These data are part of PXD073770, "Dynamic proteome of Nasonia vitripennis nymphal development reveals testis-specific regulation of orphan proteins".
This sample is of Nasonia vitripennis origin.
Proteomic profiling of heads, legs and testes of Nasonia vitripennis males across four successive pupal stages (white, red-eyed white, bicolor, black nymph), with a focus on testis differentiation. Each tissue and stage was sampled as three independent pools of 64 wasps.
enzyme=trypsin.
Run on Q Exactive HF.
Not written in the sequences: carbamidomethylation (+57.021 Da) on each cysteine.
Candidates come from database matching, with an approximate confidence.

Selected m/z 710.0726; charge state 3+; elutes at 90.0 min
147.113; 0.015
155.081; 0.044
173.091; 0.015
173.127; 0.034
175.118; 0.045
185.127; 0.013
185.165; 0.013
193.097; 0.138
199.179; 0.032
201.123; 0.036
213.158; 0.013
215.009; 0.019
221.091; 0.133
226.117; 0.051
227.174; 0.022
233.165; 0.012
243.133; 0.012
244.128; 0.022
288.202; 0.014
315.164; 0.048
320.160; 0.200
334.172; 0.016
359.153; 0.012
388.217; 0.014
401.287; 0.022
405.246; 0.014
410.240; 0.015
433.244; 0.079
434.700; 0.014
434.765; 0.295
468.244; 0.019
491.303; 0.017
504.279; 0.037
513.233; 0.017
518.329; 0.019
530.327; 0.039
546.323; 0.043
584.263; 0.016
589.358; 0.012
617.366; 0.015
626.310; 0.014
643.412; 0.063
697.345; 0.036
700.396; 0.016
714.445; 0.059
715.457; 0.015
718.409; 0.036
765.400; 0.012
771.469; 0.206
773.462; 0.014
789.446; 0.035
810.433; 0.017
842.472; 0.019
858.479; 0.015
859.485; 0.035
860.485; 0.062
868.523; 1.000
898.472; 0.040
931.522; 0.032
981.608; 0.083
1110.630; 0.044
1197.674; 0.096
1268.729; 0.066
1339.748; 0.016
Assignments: 175.118 = y1 +R, 288.202 = y2 +L, 401.287 = y3 +L, 530.327 = y4 +E, 643.412 = y5 +L, 714.445 = y6 +A, 771.469 = y7 +G, 868.523 = y8 +P, 434.765 = y8++, 981.608 = y9 +L, 491.303 = y9++, 1197.674 = y11 +SE, 1268.729 = y12 +A, 1339.748 = y13 +A, 221.091 = b2 +GY, 320.160 = b3 +V, 433.244 = b4 +L, 546.323 = b5 +L, 617.366 = b6 +A, 718.409 = b7 +T, 789.446 = b8 +A, 860.485 = b9 +A, 931.522 = b10 +A, 700.396 = b7-H2O, 842.472 = b9-H2O, 193.097 = a2, 405.246 = a4, 518.329 = a5, 155.081 = internal PG, 173.091 = internal AT, 185.127 = internal LA, 185.165 = internal VL-CO, 199.179 = internal LL-CO, 213.158 = internal VL, 226.117 = internal PGA, 227.174 = internal LL, 243.133 = internal EL, 244.128 = internal ATA, 315.164 = internal ATAA, 359.153 = internal AASE, 468.244 = internal PGALE
Top candidate: GYVLLATAAASELPGALELLR (near certain)
Chemical formula: C97H162N24O29 | Theoretical neutral mass: 2127.1940 Da | Intensity explained: 86% | Bond coverage: 18 of 20 | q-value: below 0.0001 | Source protein: Uncharacterized protein (A0A7M7HDN0) | Residues: 324-344 | Protein's organism: Nasonia vitripennis